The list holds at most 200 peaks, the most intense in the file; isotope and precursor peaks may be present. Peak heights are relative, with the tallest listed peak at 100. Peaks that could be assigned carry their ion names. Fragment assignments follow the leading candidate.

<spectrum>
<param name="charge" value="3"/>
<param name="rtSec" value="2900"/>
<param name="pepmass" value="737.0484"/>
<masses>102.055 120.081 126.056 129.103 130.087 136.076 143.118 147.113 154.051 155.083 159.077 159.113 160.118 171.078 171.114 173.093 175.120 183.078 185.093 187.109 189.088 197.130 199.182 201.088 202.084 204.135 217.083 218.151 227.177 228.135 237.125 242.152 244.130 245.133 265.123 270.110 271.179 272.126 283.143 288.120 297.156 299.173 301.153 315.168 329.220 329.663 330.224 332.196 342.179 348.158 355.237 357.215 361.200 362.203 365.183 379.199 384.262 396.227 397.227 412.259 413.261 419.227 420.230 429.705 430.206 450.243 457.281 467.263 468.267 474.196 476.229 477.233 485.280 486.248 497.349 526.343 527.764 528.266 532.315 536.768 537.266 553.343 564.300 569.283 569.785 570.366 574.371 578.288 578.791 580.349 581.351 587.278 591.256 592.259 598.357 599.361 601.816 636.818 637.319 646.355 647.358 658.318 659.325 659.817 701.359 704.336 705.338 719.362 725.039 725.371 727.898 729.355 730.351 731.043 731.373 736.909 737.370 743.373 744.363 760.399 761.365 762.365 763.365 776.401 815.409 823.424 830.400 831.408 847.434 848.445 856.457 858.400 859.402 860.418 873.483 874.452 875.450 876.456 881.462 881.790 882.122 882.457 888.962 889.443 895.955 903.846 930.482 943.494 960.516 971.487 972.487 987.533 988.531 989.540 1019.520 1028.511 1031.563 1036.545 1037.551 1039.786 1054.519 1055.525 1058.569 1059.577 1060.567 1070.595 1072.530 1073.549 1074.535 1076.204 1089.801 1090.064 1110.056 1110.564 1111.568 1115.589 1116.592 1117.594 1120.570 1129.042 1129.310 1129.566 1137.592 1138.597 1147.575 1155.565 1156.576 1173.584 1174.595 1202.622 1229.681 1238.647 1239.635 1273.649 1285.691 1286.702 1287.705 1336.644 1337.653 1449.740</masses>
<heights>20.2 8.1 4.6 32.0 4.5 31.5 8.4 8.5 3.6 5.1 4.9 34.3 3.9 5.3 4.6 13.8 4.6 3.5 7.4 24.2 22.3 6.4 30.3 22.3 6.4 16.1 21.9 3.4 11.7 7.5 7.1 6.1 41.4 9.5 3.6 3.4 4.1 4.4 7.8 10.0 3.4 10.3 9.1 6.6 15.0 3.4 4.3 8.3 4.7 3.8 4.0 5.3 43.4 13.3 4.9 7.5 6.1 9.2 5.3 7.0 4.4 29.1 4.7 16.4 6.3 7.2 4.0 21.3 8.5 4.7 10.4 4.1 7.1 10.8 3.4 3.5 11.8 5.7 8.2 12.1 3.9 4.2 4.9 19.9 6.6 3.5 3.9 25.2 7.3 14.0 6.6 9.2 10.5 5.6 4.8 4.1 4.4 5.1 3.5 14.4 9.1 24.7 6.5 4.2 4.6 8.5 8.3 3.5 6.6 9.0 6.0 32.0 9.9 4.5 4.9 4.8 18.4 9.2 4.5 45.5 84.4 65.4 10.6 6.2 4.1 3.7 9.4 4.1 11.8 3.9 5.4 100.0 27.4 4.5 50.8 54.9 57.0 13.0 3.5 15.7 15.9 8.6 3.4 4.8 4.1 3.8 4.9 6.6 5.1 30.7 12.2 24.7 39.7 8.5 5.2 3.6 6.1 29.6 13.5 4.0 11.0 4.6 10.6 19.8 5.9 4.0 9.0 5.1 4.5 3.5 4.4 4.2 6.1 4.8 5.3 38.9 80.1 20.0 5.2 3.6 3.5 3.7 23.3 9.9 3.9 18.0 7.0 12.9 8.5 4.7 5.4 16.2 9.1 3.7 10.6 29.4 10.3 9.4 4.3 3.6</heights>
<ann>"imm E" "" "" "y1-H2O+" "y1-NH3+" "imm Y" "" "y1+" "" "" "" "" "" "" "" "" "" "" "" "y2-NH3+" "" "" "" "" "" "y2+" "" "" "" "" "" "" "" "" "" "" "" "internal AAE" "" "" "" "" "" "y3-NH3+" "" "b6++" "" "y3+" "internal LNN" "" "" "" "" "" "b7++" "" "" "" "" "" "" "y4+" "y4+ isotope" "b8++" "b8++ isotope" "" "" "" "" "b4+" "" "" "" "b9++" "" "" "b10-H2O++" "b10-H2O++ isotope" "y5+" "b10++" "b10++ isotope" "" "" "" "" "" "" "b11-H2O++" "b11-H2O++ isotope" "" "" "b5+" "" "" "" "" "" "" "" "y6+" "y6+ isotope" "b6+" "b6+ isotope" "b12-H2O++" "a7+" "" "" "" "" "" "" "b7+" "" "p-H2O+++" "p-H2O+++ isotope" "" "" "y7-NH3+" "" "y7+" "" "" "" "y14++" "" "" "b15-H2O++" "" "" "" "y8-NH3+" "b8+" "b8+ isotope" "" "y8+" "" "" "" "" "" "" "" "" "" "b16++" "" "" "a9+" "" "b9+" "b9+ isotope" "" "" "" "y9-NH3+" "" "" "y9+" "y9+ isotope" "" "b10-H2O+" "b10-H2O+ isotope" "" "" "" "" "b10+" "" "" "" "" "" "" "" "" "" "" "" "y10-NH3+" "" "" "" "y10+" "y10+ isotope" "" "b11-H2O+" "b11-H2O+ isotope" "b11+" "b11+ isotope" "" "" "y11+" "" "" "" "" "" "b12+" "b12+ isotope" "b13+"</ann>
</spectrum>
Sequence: DRSDLAAELTTYLNNLSQGK
Estimated confidence: 0.99
Lower-ranked matches: -
Modified residues: none; Calculated monoisotopic mass: 2208.1022 Da; Intensity explained: 38%; Cleavages seen: 16 of 19; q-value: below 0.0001; Species: Nitratidesulfovibrio vulgaris; Observed mass: 2208.123 Da; Stretches of unproven order: D1-D4
Likely co-fragmented peptide: SVGLGALLGLDDWR, charge 2, m/z 736.41; its peaks: y1+ 175.120, b3+ 244.130, b4+ 357.215, y2+ 361.200, y3+ 476.229, y4+ 591.256, b7+ 598.357, y5+ 704.336, y6+ 761.365, y8+ 987.533, y9+ 1058.569, y10+ 1115.589, y12+ 1285.691

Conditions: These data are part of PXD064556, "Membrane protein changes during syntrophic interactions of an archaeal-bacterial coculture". The study covers Nitratidesulfovibrio vulgaris str. Hildenborough and Methanococcus maripaludis S2. Conditions of this sample: material: whole cells; medium: CCMA medium, anaerobic, 37 °C; time: stationary phase. Digestion protease: trypsin. Mass spectrometer: Orbitrap Exploris 480. Fragmentation method: HCD.